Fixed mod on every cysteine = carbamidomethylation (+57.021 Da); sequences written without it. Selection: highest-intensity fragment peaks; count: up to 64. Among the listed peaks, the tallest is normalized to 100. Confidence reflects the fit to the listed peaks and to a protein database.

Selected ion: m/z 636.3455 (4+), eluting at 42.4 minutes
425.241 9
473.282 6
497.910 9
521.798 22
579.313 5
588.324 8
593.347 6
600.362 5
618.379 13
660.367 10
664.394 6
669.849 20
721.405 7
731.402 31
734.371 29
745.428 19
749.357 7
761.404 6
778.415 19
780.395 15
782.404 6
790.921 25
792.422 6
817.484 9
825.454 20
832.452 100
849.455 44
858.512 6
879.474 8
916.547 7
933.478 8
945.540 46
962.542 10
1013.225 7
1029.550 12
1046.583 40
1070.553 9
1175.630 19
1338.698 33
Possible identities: {"QLHTLANALLEYETLTAEDIKR": "98%"}
Modified residues: none
Precursor mass error: +3.5 ppm
Intensity explained: 73%
Cleavages seen: 12 of 21
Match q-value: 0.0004
Ions assigned: 832.452 y7; 945.540 y8; 849.455 b8; 1046.583 y9; 1338.698 y11; 731.402 y6; 734.371 y12^2; 790.921 y13^2; 669.849 y11^2; 778.415 b7; 1175.630 y10; 1029.550 y9-NH3; 962.542 b9; 660.367 y5; 425.241 b8^2; 588.324 y10^2; 933.478 b17-NH3^2; 761.404 b7-NH3; 782.404 y13-NH3^2; 593.347 b5; 579.313 y10-H2O^2

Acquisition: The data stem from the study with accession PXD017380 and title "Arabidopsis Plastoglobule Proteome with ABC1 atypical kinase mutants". The sample was taken from Arabidopsis thaliana. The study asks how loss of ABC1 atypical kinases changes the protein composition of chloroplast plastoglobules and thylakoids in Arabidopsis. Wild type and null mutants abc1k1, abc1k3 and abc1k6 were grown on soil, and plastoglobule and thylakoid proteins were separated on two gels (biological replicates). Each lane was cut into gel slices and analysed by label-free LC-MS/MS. Conditions of this sample: strain: Col-0; time: 2.5 weeks growth; medium: soil, 16 hour photoperiod. The protein sample was treated with trypsin for digestion. MS/MS acquired on Q Exactive.